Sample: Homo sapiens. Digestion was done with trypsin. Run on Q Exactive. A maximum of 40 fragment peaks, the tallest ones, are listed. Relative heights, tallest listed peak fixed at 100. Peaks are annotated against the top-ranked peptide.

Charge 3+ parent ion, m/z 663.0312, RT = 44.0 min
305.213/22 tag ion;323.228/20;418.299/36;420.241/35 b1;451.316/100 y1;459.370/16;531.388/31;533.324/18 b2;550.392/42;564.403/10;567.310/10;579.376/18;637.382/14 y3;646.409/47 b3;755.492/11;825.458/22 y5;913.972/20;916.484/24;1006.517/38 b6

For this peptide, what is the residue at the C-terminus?
It is lysine (K).

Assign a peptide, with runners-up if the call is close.
(tmtpro)-DLLMNDRSTGEK(tmtpro) [confident]

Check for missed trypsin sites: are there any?
Yes: after R7 (1 in all).